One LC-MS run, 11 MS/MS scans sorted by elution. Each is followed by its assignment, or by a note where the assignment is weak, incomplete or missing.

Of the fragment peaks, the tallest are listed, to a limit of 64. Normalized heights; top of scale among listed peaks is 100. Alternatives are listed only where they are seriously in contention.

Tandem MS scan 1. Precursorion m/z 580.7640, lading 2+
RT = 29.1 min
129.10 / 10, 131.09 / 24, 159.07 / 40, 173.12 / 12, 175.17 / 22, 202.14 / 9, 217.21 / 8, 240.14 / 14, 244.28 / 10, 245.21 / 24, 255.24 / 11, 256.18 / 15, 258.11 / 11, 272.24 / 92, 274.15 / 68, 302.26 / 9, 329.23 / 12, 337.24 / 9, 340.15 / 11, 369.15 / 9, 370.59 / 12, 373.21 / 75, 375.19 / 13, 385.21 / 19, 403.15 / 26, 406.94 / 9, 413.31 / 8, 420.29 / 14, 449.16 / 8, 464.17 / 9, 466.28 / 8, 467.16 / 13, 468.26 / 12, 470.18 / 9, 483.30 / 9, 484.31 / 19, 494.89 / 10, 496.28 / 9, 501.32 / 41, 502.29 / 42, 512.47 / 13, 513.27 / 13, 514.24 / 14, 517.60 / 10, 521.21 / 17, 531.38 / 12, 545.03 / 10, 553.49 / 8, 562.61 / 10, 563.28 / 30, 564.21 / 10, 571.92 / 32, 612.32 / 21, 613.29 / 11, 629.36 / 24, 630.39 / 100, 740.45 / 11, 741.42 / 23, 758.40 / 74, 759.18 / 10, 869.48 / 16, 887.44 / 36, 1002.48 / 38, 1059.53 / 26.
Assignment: TGDEQQ[Deamidated]QTPR (fair) / TGDEQQQ[Deamidated]TPR (speculative) / TGDEQ[Deamidated]QQTPR (speculative)
Localization is not certain.
Ions assigned (top candidate): 131.09 [a2], 159.07 [b2], 175.17 [y1], 256.18 [b3-H2O], 272.24 [y2], 274.15 [b3], 373.21 [y3], 375.19 [a4], 385.21 [b4-H2O], 403.15 [b4], 483.30 [y4-H2O], 484.31 [y4-NH3], 501.32 [y4], 514.24 [b5-NH3], 531.38 [b5], 571.92 [precursor-H2O 2+], 612.32 [y5-H2O], 630.39 [y5], 740.45 [y6-H2O], 741.42 [y6-NH3], 758.40 [y6], 869.48 [y7-H2O], 887.44 [y7], 1002.48 [y8], 1059.53 [y9]

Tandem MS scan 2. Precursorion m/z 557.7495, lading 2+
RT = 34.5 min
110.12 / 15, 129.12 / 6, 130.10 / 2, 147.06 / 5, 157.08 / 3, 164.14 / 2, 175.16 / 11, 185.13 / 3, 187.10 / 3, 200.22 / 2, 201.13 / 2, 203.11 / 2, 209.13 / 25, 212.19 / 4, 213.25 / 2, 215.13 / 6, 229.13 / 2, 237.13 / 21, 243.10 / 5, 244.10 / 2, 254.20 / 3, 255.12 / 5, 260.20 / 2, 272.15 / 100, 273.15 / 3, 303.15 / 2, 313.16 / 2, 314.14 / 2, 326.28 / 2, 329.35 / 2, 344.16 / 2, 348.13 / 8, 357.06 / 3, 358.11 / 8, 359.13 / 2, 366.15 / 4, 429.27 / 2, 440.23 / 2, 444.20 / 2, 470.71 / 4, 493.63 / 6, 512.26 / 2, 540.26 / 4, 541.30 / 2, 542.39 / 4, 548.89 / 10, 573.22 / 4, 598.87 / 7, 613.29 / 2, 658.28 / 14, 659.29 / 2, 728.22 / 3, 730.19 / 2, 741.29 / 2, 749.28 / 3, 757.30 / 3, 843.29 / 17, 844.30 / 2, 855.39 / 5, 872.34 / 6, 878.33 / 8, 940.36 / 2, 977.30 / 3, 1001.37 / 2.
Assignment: HVEGW[Trp->Kynurenin]DDPR (good)
Precursor mass error: +0.5 ppm | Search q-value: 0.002
Ions assigned: 157.08 [y1-H2O], 175.16 [y1], 209.13 [a2], 237.13 [b2], 254.20 [y2-H2O], 255.12 [y2-NH3], 272.15 [y2], 348.13 [b3-H2O], 366.15 [b3], 548.89 [precursor-H2O 2+], 613.29 [b5], 728.22 [b6], 749.28 [y6], 843.29 [b7], 844.30 [b7 isotope], 878.33 [y7], 940.36 [b8]

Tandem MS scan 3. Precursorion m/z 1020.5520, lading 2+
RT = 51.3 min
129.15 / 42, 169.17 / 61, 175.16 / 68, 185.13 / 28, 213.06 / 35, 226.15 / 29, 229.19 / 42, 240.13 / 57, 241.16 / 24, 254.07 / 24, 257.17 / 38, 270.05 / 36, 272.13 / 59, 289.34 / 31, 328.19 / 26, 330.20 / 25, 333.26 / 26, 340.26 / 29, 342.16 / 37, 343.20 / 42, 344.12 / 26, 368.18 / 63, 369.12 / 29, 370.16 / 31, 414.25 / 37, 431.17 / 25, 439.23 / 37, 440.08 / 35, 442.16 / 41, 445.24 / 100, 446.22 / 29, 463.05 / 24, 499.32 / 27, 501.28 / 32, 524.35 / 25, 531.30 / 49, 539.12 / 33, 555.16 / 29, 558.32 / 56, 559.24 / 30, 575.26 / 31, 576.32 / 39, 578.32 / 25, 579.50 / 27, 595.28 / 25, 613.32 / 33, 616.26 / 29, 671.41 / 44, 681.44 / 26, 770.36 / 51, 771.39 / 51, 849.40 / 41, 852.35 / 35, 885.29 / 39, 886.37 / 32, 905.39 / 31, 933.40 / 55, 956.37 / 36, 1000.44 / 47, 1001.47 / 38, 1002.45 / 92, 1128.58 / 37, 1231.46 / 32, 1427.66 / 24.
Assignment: SSPAAQAGLQKDDVIIGVNR as its M+1 isotope (good)
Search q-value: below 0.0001
Ions assigned: 175.16 [y1], 254.07 [b3-H2O], 272.13 [b3], 343.20 [b4], 370.16 [y3-H2O], 414.25 [b5], 445.24 [y4], 446.22 [y4 isotope], 524.35 [b6-H2O], 558.32 [y5], 595.28 [b7-H2O], 613.32 [b7], 671.41 [y6], 770.36 [y7], 1000.44 [y9], 1001.47 [y9 isotope], 1128.58 [y10]

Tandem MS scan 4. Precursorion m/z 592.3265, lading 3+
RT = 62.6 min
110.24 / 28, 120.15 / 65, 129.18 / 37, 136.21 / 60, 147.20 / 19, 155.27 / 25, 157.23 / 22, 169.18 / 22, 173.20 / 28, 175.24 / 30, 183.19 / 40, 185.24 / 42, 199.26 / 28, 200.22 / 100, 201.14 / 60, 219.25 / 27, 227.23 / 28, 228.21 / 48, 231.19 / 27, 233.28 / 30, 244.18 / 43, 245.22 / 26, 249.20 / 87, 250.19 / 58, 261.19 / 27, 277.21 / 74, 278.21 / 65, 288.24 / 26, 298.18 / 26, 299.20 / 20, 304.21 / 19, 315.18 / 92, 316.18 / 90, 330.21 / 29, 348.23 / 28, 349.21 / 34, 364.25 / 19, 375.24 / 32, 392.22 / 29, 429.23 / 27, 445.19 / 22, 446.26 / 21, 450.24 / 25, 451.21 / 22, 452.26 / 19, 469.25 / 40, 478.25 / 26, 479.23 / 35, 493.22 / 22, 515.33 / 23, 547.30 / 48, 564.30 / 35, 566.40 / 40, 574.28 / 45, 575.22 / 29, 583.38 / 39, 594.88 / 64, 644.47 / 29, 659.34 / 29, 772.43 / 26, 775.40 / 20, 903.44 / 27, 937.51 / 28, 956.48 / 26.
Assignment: NIFLVGPMGAGK[Carbamidomethyl]STIGR (fair)
Ions assigned: 120.15 [F immonium], 173.20 [y3 2+], 175.24 [y1], 200.22 [a2], 228.21 [b2], 375.24 [b3], 429.23 [y4-NH3], 515.33 [y5-H2O], 566.40 [y11 2+], 594.88 [y12 2+], 644.47 [b6 or y13 2+], 772.43 [b15 2+], 775.40 [y7], 903.44 [y9]

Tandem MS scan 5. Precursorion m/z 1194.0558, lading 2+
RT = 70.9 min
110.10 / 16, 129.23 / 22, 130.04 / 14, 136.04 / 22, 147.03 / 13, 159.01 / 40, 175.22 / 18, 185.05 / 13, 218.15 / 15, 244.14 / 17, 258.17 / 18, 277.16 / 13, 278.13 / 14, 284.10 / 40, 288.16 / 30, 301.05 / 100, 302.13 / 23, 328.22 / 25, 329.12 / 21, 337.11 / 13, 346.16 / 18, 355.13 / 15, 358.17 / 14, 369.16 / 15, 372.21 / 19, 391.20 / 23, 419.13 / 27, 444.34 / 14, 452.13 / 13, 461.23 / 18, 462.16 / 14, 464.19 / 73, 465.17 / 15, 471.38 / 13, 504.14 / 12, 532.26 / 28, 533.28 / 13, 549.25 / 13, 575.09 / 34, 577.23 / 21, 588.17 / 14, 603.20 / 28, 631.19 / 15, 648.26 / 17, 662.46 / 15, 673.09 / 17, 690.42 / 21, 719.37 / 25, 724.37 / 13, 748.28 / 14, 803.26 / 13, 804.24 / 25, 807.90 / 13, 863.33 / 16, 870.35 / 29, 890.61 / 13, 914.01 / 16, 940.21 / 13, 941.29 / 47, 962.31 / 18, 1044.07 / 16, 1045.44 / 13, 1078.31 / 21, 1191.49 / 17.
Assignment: WNYLAAWGYALHHNN[Deamidated]NDQAK (tentative) / WNYLAAWGYALHHNNN[Deamidated]DQAK (speculative) / WNYLAAWGYALHHN[Deamidated]NNDQAK (speculative)
Localization is not certain.
Ions assigned (top candidate): 110.10 [H immonium], 136.04 [Y immonium], 147.03 [y1], 218.15 [y2], 284.10 [b2-NH3], 301.05 [b2], 328.22 [y3-H2O], 346.16 [y3], 461.23 [y4], 464.19 [b3], 465.17 [b3 isotope], 549.25 [a4], 575.09 [y5], 577.23 [b4], 631.19 [b5-NH3], 648.26 [b5], 690.42 [y6], 719.37 [b6], 804.24 [y7], 870.35 [y15 2+], 941.29 [y8], 962.31 [b8], 1044.07 [y18 2+], 1078.31 [y9], 1191.49 [y10]

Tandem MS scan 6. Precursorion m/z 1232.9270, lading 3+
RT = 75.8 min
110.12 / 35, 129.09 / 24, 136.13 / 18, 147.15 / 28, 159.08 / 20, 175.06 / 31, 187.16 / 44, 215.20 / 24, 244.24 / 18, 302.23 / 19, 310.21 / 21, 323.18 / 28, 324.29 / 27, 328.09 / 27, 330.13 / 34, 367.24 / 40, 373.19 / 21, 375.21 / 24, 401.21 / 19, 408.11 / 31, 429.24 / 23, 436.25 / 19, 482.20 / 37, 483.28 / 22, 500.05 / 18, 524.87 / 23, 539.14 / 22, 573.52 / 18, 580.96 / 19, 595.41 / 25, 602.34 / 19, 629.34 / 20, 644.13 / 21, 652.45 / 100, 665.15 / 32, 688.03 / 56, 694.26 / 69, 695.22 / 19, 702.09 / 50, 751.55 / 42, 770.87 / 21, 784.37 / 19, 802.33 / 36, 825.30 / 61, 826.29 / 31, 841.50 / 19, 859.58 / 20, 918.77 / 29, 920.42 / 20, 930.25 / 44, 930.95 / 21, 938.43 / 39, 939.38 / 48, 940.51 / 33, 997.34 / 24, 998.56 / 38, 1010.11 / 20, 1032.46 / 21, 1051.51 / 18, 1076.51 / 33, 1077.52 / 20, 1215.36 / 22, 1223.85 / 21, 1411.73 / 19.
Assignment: TIDVVHHHHLNVVGWNPGPALSVSMGDMPDDGYK as its M+2 isotope (firm)
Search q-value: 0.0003
Ions assigned: 110.12 [H immonium], 129.09 [y1-H2O], 136.13 [Y immonium], 147.15 [y1], 159.08 [W immonium], 187.16 [a2], 215.20 [b2], 302.23 [a3], 310.21 [y2], 330.13 [b3], 367.24 [y3], 401.21 [a4], 429.24 [b4], 482.20 [y4], 539.14 [b9 2+], 595.41 [b10 2+], 652.45 [b11 2+], 665.15 [b6], 694.26 [y6], 695.22 [y6 isotope], 702.09 [b12 2+], 751.55 [b13 2+], 784.37 [b7-H2O], 802.33 [b7], 825.30 [y7], 826.29 [y7 isotope], 918.77 [y18 2+], 930.25 [b16 2+], 939.38 [b8], 997.34 [y9], 1076.51 [b9], 1077.52 [b9 isotope], 1215.36 [y11]

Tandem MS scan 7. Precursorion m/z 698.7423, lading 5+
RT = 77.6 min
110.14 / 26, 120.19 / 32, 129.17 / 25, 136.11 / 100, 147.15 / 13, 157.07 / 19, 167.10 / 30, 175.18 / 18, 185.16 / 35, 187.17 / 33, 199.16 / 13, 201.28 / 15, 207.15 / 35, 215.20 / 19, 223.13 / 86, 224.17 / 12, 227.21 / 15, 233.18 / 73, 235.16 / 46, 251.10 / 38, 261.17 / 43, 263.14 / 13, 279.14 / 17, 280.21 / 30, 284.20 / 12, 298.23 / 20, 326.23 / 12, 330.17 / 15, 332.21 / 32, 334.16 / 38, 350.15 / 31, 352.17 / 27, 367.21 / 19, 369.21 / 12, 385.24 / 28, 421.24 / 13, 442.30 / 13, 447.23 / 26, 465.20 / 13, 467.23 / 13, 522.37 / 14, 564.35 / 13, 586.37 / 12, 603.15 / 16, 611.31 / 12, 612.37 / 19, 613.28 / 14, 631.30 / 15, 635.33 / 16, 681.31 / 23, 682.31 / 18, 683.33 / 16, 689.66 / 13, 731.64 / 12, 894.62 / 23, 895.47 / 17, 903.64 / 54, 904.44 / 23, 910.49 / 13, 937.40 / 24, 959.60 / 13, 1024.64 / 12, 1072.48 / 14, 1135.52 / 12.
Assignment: SYTLPSLPYAYDALEPHFDK[Carbamidomethyl]QTMEIHHTK (speculative) / SYTLPSLPYAYDALEPH[Carbamidomethyl]FDKQTMEIHHTK (speculative)
Localization is not certain.
Ions assigned (top candidate): 110.14 [H immonium], 120.19 [F immonium], 129.17 [y1-H2O], 136.11 [Y immonium], 147.15 [y1], 223.13 [a2], 233.18 [b2-H2O or b4 2+], 251.10 [b2], 334.16 [b3-H2O], 352.17 [b3], 367.21 [y3-H2O], 385.24 [y3], 447.23 [b4-H2O], 465.20 [b4], 522.37 [y4], 631.30 [b6-H2O], 635.33 [y5], 903.64 [y14 2+], 1024.64 [y16 2+ or b18-H2O 2+]

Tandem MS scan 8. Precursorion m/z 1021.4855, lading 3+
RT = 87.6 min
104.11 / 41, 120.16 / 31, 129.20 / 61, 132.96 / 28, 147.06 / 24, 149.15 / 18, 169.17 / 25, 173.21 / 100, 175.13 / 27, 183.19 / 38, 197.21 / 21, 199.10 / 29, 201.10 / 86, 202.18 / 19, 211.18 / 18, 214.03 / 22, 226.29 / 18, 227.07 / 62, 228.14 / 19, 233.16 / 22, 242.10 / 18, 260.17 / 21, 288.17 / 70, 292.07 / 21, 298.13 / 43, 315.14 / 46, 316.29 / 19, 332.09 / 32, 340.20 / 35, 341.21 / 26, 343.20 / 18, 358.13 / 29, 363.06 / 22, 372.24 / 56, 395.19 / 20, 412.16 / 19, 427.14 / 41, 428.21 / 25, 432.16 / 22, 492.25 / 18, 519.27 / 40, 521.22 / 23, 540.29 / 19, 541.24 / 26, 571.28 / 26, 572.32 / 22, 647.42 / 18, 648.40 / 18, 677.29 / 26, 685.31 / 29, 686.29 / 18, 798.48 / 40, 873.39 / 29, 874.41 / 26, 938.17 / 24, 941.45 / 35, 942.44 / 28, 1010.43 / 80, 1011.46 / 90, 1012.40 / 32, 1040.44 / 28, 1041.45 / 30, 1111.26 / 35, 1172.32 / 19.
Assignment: SLMC[Carbamidomethyl]SDFSLSSERPLIGFC[Carbamidomethyl]PGAEFGPAK as its M+2 isotope (good)
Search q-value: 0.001
Ions assigned: 104.11 [M immonium], 120.16 [F immonium], 147.06 [y1], 173.21 [a2], 201.10 [b2], 260.17 [y5 2+], 298.13 [y3-NH3], 315.14 [y3], 332.09 [b3], 372.24 [y4], 492.25 [b4], 519.27 [y5], 873.39 [y9], 1010.43 [y19 2+], 1041.45 [b9]

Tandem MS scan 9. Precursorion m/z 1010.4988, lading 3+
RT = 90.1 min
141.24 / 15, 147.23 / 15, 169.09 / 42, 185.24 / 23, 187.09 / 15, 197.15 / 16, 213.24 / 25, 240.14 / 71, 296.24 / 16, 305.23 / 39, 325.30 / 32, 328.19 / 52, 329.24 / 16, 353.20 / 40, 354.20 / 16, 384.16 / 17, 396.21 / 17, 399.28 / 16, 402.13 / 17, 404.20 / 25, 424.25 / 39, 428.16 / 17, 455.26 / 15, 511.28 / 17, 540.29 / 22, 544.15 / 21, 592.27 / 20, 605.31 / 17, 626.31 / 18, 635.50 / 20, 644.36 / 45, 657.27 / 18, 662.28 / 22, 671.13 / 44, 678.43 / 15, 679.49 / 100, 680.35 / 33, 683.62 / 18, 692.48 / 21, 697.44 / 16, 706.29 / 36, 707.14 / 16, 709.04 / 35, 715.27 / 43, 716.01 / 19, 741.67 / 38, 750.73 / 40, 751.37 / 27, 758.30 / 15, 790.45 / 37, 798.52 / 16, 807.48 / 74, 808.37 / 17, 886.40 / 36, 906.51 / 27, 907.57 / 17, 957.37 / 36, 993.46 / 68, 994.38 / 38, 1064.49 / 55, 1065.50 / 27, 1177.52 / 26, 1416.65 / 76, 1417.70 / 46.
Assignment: GGGRPDM[Oxidation]AQAGGTDAAALPAALASVQGW[Dioxidation]VSAK (good)
Precursor mass error: +2.4 ppm | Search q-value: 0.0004
Ions assigned: 147.23 [y1], 213.24 [b5 2+], 305.23 [y3], 328.19 [b4], 404.20 [y4], 540.29 [b6], 605.31 [y5-NH3], 644.36 [b14 2+], 662.28 [y6-NH3], 679.49 [y6], 680.35 [y6 isotope], 706.29 [b16-H2O 2+], 709.04 [y14 2+], 715.27 [b16 2+], 750.73 [b17 2+], 758.30 [b8], 798.52 [b18-H2O 2+], 807.48 [y7 or b18 2+], 886.40 [b9], 906.51 [y8], 907.57 [y8 isotope], 957.37 [b10], 993.46 [y9], 994.38 [y9 isotope], 1064.49 [y10], 1065.50 [y10 isotope], 1177.52 [y11], 1416.65 [y14], 1417.70 [y14 isotope]

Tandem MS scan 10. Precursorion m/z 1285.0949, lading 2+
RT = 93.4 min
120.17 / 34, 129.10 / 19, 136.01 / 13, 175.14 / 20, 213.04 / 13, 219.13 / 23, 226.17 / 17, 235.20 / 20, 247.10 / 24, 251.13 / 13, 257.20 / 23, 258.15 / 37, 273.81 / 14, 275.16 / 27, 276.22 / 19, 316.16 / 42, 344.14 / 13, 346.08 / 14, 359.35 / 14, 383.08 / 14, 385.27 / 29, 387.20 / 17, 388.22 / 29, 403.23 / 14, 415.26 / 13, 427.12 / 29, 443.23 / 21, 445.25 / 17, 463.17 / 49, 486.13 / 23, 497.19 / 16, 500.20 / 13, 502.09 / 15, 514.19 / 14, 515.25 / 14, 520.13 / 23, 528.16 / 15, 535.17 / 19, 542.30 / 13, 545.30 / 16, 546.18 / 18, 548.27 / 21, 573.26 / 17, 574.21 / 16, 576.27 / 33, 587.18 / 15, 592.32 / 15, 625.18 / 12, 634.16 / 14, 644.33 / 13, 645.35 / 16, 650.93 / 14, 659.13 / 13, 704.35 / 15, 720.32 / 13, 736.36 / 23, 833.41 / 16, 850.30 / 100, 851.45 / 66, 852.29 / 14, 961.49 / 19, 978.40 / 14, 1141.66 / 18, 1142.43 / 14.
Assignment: VFSSTEDAESIFDYQPW[Dioxidation]FIQK (tentative)
Ions assigned: 120.17 [F immonium], 129.10 [y1-H2O], 136.01 [Y immonium], 219.13 [a2], 247.10 [b2], 257.20 [y2-H2O], 258.15 [y2-NH3], 275.16 [y2], 316.16 [b3-H2O], 388.22 [y3], 403.23 [b4-H2O], 535.17 [y4], 736.36 [y5-NH3], 833.41 [y6-NH3], 850.30 [y6], 851.45 [y6 isotope], 978.40 [y7], 1141.66 [y8]

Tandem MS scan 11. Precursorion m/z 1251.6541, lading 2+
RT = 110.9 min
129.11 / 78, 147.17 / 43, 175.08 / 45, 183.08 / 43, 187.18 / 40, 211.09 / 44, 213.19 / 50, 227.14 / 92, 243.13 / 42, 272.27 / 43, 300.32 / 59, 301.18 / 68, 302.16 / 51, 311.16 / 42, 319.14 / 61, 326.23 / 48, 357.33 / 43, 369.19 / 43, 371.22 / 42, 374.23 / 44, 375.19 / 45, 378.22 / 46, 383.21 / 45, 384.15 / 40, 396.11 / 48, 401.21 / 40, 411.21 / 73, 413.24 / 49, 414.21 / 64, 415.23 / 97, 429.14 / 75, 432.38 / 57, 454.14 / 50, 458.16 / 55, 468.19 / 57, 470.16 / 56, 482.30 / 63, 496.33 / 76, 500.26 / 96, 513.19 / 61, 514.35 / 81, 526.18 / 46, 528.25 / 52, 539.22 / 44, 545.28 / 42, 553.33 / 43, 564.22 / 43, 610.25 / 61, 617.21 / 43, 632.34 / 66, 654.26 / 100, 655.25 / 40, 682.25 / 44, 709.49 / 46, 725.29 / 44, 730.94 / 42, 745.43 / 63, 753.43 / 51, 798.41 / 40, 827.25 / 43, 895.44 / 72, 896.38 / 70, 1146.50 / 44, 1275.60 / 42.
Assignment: VN[Deamidated]GELVDASDLIENDATLSIITAK (tentative) / VNGELVDASDLIENDATLSIITAK as its M+1 isotope (speculative)
A deamidated peptide is hard to tell from a heavier isotope of the unmodified one.
Ions assigned (top candidate): 147.17 [y1], 319.14 [y3], 401.21 [b4], 432.38 [y4], 514.35 [b5], 545.28 [y5], 632.34 [y6], 745.43 [y7], 1146.50 [y11], 1275.60 [y12]

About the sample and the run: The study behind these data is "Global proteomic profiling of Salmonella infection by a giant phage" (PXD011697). Species: Salmonella phage SPN3US. The study asks whether mass spectrometry can characterise the proteome of the giant Salmonella phage SPN3US during liquid infection of Salmonella Typhimurium. Cultures were infected with phage or mock-infected with buffer and sampled at several time points after infection. Whole-cell proteins were separated by SDS-PAGE and each lane was cut into slices for LC-MS/MS. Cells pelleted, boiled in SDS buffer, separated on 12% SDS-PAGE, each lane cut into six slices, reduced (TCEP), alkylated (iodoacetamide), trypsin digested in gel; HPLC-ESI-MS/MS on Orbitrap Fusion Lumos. The sample: material: cells; medium: M9CA medium with glucose. Proteins were proteolysed with trypsin. Instrument used: Orbitrap Fusion Lumos. Fragment tolerance: 0.5 m/z.